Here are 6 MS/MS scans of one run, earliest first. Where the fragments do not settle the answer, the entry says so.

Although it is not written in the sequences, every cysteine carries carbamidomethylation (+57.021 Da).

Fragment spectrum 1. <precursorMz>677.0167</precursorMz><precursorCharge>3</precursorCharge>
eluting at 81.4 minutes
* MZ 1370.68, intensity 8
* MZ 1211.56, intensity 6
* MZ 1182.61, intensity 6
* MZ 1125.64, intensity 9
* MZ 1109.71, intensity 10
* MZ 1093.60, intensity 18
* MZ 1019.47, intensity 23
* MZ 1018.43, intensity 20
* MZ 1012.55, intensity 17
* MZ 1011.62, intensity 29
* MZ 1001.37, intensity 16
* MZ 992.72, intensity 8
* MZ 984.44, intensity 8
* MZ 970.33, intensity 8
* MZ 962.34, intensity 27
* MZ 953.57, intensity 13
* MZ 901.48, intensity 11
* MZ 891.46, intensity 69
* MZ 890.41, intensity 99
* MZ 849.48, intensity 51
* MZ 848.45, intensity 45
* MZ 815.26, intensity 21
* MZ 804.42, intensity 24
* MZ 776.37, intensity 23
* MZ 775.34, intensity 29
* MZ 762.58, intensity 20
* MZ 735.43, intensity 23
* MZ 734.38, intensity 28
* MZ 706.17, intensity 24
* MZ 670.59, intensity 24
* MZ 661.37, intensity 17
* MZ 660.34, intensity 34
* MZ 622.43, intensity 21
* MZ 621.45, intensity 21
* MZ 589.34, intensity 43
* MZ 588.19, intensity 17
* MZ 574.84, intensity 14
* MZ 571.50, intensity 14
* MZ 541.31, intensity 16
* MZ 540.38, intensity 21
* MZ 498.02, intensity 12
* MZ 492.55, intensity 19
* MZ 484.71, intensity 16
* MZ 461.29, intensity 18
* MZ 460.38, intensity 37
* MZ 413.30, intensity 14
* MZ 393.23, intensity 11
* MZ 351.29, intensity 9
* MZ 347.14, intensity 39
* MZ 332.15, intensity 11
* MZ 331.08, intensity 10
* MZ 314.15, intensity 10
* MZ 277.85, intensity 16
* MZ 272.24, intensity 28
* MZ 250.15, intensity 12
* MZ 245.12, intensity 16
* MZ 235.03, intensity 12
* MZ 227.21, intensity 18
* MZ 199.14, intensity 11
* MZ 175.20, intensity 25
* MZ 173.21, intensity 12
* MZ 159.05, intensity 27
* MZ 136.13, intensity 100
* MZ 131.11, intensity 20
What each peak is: none
Proposed peptide: no peptide assigned
Measured neutral mass: 2028.028 Da

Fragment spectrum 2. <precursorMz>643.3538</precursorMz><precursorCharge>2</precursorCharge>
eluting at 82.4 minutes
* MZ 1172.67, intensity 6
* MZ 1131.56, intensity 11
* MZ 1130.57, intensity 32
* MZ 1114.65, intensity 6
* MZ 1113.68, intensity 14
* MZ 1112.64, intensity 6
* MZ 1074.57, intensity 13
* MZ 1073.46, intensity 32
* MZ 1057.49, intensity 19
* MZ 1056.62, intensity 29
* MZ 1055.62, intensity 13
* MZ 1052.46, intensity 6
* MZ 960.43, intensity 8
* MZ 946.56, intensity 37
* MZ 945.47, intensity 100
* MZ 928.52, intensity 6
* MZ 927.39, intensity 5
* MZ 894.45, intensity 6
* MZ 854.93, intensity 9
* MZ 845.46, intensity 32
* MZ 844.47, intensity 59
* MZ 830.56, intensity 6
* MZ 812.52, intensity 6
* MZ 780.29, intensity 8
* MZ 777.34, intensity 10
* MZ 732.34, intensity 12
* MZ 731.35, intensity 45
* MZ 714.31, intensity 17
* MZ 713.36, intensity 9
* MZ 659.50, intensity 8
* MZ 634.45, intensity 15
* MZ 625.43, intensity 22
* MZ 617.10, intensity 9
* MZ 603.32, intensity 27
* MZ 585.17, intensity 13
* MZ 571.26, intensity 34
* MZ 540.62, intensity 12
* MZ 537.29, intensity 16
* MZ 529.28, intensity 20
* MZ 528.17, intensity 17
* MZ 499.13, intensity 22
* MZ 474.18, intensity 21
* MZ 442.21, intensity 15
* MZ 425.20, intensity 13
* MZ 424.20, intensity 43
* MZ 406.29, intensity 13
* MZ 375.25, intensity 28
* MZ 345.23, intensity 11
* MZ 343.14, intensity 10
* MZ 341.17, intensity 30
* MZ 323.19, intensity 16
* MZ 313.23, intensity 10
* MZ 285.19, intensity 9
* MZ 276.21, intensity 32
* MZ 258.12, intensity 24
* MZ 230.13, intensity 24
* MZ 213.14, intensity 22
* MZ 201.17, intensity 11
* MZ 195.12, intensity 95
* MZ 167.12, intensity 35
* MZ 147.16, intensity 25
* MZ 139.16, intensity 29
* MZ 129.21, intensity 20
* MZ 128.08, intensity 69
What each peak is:
147.16,y1 +K
276.21,y2 +E
375.25,y3 +V
474.18,y4 +V
603.32,y5 +E
731.35,y6 +Q
844.47,y7 +L
945.47,y8 +T
1073.46,y9 +Q
1130.57,y10 +G
213.14,b2 +[Acetyl]-LG
341.17,b3 +Q
442.21,b4 +T
812.52,b7 +LQE
258.12,y2-H2O
713.36,y6-H2O
927.39,y8-H2O
928.52,y8-NH3
1112.64,y10-H2O
195.12,b2-H2O
323.19,b3-H2O
424.20,b4-H2O
894.45,b8-NH3
128.08,a1
313.23,a3
537.29,b5-H2O or y9++
634.45,p-H2O++
732.34,y6 isotope
845.46,y7 isotope
946.56,y8 isotope
1074.57,y9 isotope
1131.56,y10 isotope
Proposed peptide: [Acetyl]-LGQTLQEVVEK
Est. probability: 80%
Other contenders: none
Measured neutral mass: 1284.693 Da

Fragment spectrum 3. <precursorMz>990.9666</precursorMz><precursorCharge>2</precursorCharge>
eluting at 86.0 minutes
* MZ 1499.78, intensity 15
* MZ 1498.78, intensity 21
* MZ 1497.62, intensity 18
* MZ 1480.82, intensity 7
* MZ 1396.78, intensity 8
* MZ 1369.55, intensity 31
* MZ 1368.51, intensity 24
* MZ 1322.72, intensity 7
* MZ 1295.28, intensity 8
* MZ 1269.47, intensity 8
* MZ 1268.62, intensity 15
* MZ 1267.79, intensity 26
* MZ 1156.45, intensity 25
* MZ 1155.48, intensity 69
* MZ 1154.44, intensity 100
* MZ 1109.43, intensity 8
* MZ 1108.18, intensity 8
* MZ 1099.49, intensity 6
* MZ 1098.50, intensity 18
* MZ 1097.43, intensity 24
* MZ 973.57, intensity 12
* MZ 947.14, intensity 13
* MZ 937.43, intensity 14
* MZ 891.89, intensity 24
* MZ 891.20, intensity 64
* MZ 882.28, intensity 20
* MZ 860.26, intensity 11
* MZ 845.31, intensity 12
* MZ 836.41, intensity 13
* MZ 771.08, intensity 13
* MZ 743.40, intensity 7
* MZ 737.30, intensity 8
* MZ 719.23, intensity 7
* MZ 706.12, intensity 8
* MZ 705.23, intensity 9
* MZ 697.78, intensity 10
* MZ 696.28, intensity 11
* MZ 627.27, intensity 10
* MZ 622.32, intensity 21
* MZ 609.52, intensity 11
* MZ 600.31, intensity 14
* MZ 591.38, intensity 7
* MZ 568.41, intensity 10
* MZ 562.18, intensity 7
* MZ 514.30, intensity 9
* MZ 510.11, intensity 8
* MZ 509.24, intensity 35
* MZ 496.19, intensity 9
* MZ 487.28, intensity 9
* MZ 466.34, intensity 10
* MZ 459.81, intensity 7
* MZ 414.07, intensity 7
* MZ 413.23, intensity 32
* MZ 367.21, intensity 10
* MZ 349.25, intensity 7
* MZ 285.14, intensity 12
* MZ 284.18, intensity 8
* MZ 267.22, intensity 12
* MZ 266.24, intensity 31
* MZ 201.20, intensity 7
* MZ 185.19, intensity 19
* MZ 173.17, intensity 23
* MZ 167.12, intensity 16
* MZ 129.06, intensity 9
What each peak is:
349.25,y3 +SDK
509.24,y4 +C
622.32,y5 +I
836.41,y7 +S[Formyl]V
937.43,y8 +T
1097.43,y9 +C
1154.44,y10 +G
1368.51,y12 +TL
1497.62,y13 +E
891.20,y16++ +PSV
201.20,b2 +SL
129.06,y1-H2O
367.21,b4-H2O
466.34,b5-H2O
696.28,b7-H2O
173.17,a2
510.11,y4 isotope
1098.50,y9 isotope
1155.48,y10 isotope
Proposed peptide: SLPSVETLGCTS[Formyl]VICSDK
Est. probability: 85%
Other contenders: none
Intensity explained: 46%; Measured neutral mass: 1979.919 Da; Order not shown by the fragments: S1-L2, P3-V5, T7-L8, S12-V13, S16-K18

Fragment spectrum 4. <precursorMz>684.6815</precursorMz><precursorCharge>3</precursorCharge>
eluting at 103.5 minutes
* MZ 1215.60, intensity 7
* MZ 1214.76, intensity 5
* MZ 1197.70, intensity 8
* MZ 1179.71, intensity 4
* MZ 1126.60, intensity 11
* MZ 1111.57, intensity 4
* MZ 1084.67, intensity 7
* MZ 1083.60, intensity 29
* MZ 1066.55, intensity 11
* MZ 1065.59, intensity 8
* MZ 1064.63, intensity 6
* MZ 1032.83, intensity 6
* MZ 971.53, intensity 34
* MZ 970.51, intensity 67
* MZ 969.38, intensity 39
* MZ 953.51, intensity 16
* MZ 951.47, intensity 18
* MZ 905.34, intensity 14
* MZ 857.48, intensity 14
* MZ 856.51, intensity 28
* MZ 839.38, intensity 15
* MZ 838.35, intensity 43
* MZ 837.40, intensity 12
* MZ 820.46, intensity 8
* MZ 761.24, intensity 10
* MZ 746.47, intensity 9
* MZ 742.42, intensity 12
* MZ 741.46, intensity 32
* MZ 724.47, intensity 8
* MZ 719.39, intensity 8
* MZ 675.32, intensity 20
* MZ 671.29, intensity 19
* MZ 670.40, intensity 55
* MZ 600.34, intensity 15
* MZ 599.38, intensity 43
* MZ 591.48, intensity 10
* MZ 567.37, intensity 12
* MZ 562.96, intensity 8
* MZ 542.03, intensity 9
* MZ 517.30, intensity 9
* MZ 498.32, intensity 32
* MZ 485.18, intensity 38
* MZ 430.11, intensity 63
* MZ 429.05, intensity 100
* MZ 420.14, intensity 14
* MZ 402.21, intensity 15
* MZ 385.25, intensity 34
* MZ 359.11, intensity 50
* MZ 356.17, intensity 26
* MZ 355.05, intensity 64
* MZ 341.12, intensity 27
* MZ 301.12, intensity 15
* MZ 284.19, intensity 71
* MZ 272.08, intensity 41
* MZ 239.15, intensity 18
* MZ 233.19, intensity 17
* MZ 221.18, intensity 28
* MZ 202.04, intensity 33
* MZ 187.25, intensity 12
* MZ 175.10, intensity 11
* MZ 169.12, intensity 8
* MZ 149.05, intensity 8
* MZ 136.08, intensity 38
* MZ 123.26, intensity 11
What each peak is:
175.10,y1 +R
272.08,y2 +P
385.25,y3 +L
498.32,y4 +I
599.38,y5 +T
670.40,y6 +A
741.46,y7 +A
856.51,y8 +D
970.51,y9 +N
1083.60,y10 +I
1214.76,y11 +M
517.30,b6
675.32,b8 +SA
838.35,b9 +Y
969.38,b10 +M
485.18,b10++
542.03,b11++ +I
724.47,y7-NH3
1065.59,y10-H2O
1066.55,y10-NH3
233.19,a2
136.08,imm Y
600.34,y5 isotope
671.29,y6 isotope
742.42,y7 isotope
839.38,b9 isotope
857.48,y8 isotope
971.53,y9 isotope
1084.67,y10 isotope
Proposed peptide: M[Oxidation]IGAAGSAYMINDAATILPR
Est. probability: 98%
Other contenders: none
Intensity explained: 50%; Measured neutral mass: 2051.023 Da; Cleavage: one end was not made by the enzyme; Order not shown by the fragments: M1-G6, S7-A8

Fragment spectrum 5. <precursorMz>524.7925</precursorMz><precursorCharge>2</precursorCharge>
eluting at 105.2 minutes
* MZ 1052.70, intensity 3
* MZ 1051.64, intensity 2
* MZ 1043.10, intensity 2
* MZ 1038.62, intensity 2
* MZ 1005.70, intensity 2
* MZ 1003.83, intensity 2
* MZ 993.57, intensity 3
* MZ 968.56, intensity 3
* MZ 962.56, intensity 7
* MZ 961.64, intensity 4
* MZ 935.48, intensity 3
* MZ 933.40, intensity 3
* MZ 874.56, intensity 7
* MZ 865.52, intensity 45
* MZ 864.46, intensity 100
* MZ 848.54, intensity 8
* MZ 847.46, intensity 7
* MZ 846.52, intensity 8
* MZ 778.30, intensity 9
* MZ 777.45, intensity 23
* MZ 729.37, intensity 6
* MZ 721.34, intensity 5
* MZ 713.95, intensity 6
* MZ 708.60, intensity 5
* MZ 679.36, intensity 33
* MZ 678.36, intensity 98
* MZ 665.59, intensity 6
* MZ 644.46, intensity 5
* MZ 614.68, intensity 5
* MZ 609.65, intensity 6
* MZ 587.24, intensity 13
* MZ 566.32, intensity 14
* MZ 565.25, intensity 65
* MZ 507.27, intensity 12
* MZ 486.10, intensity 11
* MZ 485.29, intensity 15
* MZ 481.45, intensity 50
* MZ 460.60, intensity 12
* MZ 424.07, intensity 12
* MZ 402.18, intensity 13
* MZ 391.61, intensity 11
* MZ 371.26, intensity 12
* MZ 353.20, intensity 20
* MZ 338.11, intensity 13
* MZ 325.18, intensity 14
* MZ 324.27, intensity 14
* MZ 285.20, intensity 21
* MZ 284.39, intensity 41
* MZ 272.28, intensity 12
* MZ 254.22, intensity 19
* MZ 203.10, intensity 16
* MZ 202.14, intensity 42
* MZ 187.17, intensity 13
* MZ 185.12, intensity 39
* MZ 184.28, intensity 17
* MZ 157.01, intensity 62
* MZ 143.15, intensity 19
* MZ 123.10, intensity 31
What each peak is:
338.11,y2 +YR
565.25,y4 +NL
678.36,y5 +L
777.45,y6 +V
864.46,y7 +S
961.64,y8 +P
481.45,y8++
185.12,b2 +SP
272.28,b3 +S
371.26,b4 +V
874.56,b8
254.22,b3-H2O
353.20,b4-H2O
157.01,a2
566.32,y4 isotope
679.36,y5 isotope
778.30,y6 isotope
865.52,y7 isotope
Proposed peptide: SPSVLNLYR
Est. probability: 99%
Other contenders: none
Intensity explained: 60%; Measured neutral mass: 1047.570 Da; Cleavage: one end was not made by the enzyme; Order not shown by the fragments: N6-L7

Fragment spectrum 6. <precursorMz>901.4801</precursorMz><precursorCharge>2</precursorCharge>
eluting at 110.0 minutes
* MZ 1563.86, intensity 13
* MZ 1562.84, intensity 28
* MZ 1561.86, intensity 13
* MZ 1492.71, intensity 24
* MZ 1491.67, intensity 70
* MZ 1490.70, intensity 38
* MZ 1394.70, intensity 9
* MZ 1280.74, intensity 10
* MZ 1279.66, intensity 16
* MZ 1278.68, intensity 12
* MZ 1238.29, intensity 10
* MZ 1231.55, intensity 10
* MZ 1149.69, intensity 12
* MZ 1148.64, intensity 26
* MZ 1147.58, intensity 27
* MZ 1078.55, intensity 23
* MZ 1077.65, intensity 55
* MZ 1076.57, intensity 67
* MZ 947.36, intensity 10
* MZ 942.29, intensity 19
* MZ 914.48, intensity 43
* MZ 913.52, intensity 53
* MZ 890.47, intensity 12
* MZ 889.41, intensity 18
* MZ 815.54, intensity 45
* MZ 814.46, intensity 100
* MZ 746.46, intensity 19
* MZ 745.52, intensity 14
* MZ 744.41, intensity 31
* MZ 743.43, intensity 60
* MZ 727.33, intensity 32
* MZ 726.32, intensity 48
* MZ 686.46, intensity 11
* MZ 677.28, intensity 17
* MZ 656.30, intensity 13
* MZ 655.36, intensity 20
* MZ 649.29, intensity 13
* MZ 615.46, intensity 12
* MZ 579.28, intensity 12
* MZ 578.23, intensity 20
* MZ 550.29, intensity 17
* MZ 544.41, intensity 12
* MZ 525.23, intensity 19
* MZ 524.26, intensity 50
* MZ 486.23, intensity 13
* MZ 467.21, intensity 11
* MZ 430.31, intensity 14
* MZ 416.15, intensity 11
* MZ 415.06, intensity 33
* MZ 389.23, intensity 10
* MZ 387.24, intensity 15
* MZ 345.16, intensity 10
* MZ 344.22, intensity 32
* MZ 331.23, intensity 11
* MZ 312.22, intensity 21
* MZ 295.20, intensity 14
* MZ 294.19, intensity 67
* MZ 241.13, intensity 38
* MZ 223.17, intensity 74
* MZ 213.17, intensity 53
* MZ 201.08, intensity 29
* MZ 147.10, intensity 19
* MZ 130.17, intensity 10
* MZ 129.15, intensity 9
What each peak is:
147.10,y1 +K
331.23,y3 +AI
430.31,y4 +V
544.41,y5 +N
615.46,y6 +A
686.46,y7 +A
743.43,y8 +G
814.46,y9 +A
913.52,y10 +V
1076.57,y11 +Y
1147.58,y12 +A
1278.68,y13 +M
1490.70,y15 +PD
1561.86,y16 +A
241.13,b2 +[Delta:H(2)C(2)]-IT
312.22,b3 +A
524.26,b5 +PD
655.36,b6 +M
726.32,b7 +A
889.41,b8 +Y
129.15,y1-H2O
223.17,b2-H2O
294.19,b3-H2O
213.17,a2
525.23,b5 isotope
744.41,y8 isotope
815.54,y9 isotope
890.47,b8 isotope
1077.65,y11 isotope
Proposed peptide: [Delta:H(2)C(2)]-ITAPDMAYVAGAANVAIK
Est. probability: 85%
Other contenders: none
Intensity explained: 60%; Measured neutral mass: 1800.946 Da; Order not shown by the fragments: I1-T2, P4-D5, A16-I17

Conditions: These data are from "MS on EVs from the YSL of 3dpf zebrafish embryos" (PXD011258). Sample organism: Danio rerio. The sample: material: extracellular vesicles. Enzyme: trypsin. The mass spectrometer used was LTQ Orbitrap, with HCD as the fragmentation method. Fragments were measured at unit resolution, so match them within 0.5 m/z.